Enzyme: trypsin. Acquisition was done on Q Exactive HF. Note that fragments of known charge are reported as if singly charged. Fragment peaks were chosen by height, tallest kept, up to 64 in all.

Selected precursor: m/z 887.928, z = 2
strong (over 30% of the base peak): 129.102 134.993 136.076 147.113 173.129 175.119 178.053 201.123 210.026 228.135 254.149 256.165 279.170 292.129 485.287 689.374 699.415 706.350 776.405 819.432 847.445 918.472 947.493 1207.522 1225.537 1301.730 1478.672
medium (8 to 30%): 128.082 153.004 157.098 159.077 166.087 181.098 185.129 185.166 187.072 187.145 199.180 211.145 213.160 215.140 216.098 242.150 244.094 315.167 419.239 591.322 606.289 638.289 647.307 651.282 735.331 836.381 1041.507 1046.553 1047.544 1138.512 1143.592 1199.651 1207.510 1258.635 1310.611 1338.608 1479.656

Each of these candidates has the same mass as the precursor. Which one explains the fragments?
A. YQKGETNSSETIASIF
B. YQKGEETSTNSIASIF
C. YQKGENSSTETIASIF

Option B, YQKGEETSTNSIASIF. The counts of b and y ions that match are 6 for A, 9 for B and 6 for C.

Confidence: 0.99
Peak identities:
166.087	y1
279.170	y2
292.129	b2
606.289	b5
735.331	b6
836.381	b7
1138.512	b10
1225.537	b11
1338.608	b12
1207.522	b11-H2O
1478.672	b14-H2O
1479.656	b14-NH3
315.167	KGE internal
136.076	imm. Y